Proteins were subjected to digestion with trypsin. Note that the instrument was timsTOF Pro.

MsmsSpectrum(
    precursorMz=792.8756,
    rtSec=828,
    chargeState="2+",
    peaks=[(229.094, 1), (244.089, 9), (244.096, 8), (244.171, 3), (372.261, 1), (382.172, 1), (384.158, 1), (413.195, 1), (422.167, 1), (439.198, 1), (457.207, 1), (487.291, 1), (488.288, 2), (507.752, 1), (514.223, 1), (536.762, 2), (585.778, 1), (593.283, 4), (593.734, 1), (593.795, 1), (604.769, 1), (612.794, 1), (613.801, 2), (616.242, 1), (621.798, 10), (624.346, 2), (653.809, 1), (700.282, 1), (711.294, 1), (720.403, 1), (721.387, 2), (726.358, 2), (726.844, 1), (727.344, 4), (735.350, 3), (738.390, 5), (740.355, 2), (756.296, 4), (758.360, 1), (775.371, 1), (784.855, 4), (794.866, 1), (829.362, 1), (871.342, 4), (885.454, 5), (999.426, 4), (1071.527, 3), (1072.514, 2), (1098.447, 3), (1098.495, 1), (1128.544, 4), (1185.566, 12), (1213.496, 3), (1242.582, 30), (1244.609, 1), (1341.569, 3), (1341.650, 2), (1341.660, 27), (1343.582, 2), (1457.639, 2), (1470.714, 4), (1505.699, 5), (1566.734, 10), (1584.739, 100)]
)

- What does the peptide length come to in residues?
  Residue count: 16.

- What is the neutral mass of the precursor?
  (m/z − 1.00728) × 2 = 1583.737 Da.

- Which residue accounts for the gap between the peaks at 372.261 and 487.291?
  For a gap of 115.030, the match is aspartate (D), with residue mass 115.027.

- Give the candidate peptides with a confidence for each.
  DQVGGGGEFGGHDKPK
Confidence: 0.99
Next best: n/a

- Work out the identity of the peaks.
  229.094: int GGGG; 244.096: b2+; 372.261: y3+; 382.172: b4-H2O+; 439.198: b5-H2O+; 457.207: b5+; 487.291: y4+; 507.752: y9++; 514.223: b6+; 593.283: y12++; 612.794: y13-H2O++; 621.798: y13++; 624.346: y5+; 700.282: b8+; 711.294: b15-NH3++; 726.358: y15-H2O++; 726.844: y15-NH3++; 735.350: y15++; 738.390: y7+; 829.362: b9-H2O+; 885.454: y8+; 1071.527: y10+; 1098.447: b12+; 1128.544: y11+; 1185.566: y12+; 1213.496: b13+; 1242.582: y13+; 1341.569: b14+; 1341.660: y14+; 1584.739: parent+